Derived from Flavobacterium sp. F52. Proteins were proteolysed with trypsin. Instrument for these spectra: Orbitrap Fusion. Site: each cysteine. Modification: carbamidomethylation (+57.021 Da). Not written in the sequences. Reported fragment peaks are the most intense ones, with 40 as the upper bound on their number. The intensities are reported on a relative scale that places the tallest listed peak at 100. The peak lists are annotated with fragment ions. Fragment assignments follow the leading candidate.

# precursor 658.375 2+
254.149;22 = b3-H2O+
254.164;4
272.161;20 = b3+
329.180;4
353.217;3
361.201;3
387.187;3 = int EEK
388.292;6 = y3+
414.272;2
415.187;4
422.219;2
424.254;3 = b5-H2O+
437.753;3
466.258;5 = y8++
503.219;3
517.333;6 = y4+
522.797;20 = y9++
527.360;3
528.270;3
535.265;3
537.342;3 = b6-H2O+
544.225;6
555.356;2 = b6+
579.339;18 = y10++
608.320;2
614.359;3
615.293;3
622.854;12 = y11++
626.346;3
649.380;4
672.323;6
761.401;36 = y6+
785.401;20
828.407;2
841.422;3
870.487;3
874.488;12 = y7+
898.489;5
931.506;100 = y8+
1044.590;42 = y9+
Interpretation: ASIIGIDEEKIK
Match confidence: 99%
Chemical formula: C58H102N14O20 | Matched intensity: 76% | Backbone bonds with an ion: 8 of 11 | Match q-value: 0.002 | Measured neutral mass: 1314.735 Da | Cleavage: one end was not made by the enzyme